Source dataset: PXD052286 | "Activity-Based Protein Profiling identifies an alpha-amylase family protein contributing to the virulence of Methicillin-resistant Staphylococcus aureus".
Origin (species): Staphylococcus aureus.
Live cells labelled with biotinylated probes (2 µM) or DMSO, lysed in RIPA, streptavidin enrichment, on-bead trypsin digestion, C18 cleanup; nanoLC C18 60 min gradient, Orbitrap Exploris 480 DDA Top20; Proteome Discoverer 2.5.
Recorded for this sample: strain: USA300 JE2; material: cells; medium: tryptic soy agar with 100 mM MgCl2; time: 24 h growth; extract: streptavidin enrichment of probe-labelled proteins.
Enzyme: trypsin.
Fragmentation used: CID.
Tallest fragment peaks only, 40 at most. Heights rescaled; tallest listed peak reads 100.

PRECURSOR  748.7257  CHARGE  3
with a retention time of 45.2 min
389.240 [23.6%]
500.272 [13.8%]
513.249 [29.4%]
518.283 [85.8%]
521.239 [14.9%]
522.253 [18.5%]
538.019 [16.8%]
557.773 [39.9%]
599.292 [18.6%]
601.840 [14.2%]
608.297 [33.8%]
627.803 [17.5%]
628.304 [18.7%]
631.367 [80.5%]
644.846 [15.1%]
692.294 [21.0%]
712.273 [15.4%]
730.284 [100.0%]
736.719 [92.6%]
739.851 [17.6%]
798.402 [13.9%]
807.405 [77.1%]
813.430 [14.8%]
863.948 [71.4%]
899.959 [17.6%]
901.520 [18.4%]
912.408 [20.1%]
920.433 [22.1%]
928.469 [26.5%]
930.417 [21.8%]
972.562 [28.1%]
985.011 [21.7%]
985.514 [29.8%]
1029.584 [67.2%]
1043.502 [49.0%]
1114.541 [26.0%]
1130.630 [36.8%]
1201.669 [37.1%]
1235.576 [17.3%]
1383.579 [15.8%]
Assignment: QVTVNN[+0.9840]GDTIATGDLLIEIEK (likely); or QVTVN[+0.9840]NGDTIATGDLLIEIEK (long shot)
These differ only in where the modification sits.
Assignments for the leading candidate:
| m/z | ion |
|---|---|
| 389.24 | y3 |
| 518.28 | y4 |
| 631.37 | y5 |
| 972.56 | y8 |
| 1029.58 | y9 |
| 1130.63 | y10 |
| 1201.67 | y11 |
| 930.42 | b9 |
| 1043.50 | b10 |
| 1114.54 | b11 |
| 500.27 | y4-H2O |
| 899.96 | y17-H2O++ |
| 912.41 | b9-H2O |